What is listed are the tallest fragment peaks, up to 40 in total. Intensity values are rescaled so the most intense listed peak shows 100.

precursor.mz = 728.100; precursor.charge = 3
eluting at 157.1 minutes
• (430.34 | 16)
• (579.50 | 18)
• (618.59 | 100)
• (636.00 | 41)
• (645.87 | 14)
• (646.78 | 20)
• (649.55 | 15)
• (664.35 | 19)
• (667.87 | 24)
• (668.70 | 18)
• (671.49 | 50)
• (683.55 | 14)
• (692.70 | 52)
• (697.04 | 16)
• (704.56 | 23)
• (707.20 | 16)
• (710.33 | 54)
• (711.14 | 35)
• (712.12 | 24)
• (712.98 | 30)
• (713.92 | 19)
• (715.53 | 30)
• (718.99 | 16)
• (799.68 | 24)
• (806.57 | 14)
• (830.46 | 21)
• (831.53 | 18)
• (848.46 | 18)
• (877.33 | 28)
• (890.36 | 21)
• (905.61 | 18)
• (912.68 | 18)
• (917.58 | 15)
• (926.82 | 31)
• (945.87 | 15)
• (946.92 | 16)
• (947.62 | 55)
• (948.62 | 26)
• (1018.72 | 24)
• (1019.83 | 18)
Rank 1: [Carbamidomethyl]-AYLDQTVVPILLQGLAVLAK
Assignment confidence: very low, 30%
Other contenders: AYLD[Carbamidomethyl]QTVVPILLQGLAVLAK (very low, 10%)
The site of the modification is ambiguous.
Measured neutral mass: 2181.278 Da
Peak assignments, taking the likeliest candidate: 430.34 = y4, 579.50 = b10^2, 618.59 = y12^2, 636.00 = b11^2, 667.87 = y13^2, 671.49 = y7, 683.55 = b12-H2O^2, 692.70 = b12^2, 799.68 = y8, 830.46 = b7-H2O, 848.46 = b7, 877.33 = b16^2, 912.68 = y9, 917.58 = b17-H2O^2, 926.82 = b17^2, 947.62 = b8, 948.62 = b8 isotope, 1018.72 = b19^2 or y19-H2O^2

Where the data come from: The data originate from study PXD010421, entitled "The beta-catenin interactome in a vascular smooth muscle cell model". Taxonomy: Rattus norvegicus. Experimental condition: strain: A10 (ATCC CRL-1476); material: aortic vascular smooth muscle cells; medium: high glucose DMEM with 10% fetal bovine serum; treatment: rabbit serum control pull-down; extract: immunoprecipitate eluate. Protease for the digest: trypsin. Measured on LTQ Orbitrap Elite (CID). Low-resolution MS/MS; allow 0.5 m/z on fragment masses.